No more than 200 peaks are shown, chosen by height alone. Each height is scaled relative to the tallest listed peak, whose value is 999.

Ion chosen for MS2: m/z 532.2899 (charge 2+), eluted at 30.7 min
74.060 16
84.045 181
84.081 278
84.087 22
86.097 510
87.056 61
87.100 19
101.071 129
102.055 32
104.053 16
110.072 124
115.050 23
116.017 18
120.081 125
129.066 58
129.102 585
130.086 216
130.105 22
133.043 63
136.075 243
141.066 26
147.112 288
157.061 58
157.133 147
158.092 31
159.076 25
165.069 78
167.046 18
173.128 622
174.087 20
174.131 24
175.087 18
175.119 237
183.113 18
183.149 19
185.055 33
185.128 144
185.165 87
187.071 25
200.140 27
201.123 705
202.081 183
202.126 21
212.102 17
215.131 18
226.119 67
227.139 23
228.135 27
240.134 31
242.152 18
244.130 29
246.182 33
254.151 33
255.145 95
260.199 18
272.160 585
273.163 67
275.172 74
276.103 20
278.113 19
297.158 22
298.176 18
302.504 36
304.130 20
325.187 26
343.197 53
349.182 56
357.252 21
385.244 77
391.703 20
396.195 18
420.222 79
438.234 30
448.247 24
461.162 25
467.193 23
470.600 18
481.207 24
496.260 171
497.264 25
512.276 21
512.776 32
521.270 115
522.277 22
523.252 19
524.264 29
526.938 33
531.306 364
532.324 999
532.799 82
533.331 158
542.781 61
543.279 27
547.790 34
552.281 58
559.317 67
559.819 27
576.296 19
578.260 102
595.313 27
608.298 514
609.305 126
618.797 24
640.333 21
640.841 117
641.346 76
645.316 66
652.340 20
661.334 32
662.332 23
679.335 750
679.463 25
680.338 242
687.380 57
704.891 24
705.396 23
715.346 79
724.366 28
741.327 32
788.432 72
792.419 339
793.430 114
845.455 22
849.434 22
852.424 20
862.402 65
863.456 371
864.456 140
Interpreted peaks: 679.335 -> y7; 201.123 -> b2; 173.128 -> a2; 272.160 -> b3; 608.298 -> y6; 86.097 -> immonium L/I; 863.456 -> y9; 792.419 -> y8; 680.338 -> y7 isotope; 175.119 -> y1; 157.133 -> int LA-CO; 185.128 -> int LA; 864.456 -> y9 isotope; 609.305 -> y6 isotope; 521.270 -> y5; 420.222 -> y4; 385.244 -> b4; 273.163 -> b3 isotope; 349.182 -> y3; 343.197 -> int ALAS; 254.151 -> b3-H2O; 158.092 -> y1-NH3; 141.066 -> int AS-H2O; 159.076 -> int AS; 174.131 -> a2 isotope; 522.277 -> y5 isotope; 357.252 -> a4; 202.126 -> b2 isotope; 87.100 -> immonium L/I isotope; 183.113 -> b2-H2O; 74.060 -> immonium T
Rank 1: SLALASTASSR
P(correct): 99%
Mods: none | Elemental formula: C43H78N14O17 | Calculated mass: 1062.5669 Da | Mass error: -1.6 ppm | Observed mass: 1062.565 Da

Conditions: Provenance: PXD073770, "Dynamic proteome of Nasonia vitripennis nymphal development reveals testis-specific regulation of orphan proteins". The sample was prepared from Nasonia vitripennis. The peptides result from digestion with trypsin. The peptides were measured on Q Exactive HF.